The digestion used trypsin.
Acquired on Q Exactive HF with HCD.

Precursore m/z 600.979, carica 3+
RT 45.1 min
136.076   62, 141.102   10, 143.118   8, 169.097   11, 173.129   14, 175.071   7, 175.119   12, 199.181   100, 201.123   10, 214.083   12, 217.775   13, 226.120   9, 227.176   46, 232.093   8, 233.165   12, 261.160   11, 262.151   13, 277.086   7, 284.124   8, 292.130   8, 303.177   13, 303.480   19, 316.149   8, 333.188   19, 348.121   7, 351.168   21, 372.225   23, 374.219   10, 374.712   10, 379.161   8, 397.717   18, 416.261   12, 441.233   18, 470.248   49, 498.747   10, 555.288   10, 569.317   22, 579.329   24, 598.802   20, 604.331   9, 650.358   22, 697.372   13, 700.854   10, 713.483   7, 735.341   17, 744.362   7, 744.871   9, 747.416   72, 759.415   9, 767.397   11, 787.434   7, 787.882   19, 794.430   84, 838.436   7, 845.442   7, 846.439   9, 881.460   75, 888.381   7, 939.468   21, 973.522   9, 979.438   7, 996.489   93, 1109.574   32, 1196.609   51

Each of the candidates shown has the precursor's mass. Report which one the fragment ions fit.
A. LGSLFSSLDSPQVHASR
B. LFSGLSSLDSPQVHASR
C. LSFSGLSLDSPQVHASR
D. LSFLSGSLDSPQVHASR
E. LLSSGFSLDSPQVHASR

Final answer: E, LLSSGFSLDSPQVHASR. Matched b and y ion counts: 16 for A, 17 for B, 17 for C, 17 for D and 20 for E.

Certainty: confident
Matched peaks: 199.181 (a2), 996.489 (y9), 794.430 (y7), 881.460 (y8), 1196.609 (y11), 470.248 (y4), 227.176 (b2), 1109.574 (y10), 569.317 (y5), 598.802 (y11 2+), 787.882 (y15 2+), 333.188 (y3), 397.717 (y7 2+), 441.233 (y8 2+), 173.129 (LS-CO internal), 697.372 (y6), 262.151 (y2), 175.119 (y1), 214.083 (SSG-H2O internal), 555.288 (y10 2+), 700.854 (y13 2+), 201.123 (LS internal), 498.747 (y9 2+), 226.120 (PQ internal), 744.871 (y14 2+ M+1), 232.093 (SSG internal), 316.149 (SLD internal), 292.130 (SGF internal), 379.161 (SSGF internal), 175.071 (SS internal), 744.362 (y14 2+), 787.434 (b8-H2O)